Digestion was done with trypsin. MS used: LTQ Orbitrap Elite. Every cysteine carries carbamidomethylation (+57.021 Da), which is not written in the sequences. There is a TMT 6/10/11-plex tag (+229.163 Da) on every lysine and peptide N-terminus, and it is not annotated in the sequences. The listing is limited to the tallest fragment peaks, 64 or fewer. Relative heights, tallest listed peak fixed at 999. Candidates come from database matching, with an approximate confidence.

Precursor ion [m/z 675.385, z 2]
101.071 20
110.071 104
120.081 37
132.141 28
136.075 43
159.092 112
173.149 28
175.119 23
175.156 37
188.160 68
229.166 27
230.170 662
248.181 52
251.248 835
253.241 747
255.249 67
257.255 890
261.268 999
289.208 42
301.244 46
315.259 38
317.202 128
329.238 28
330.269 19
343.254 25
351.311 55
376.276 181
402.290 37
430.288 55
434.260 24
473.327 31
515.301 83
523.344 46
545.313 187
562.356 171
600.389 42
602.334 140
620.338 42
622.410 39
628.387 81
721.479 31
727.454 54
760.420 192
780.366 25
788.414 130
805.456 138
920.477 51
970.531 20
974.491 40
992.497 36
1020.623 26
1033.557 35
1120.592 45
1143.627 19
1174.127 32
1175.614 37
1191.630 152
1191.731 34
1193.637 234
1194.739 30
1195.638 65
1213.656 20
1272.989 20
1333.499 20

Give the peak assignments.
m/z 159.092: W immonium
m/z 230.170: intact tag
m/z 289.208: a1
m/z 317.202: b1
m/z 376.276: y1
m/z 402.290: a2
m/z 430.288: b2
m/z 545.313: b3
m/z 562.356: y2
m/z 602.334: b4
m/z 760.420: a5
m/z 788.414: b5
m/z 805.456: y4
m/z 920.477: y5
m/z 974.491: b6
m/z 1033.557: y6

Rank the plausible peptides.
SIDGWWK 0.99

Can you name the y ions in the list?
y1, y2, y4, y5 and y6.

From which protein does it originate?
NCK adaptor protein 2 (MGAL_10B053519, A0A8B6DK55), residues 181 to 187.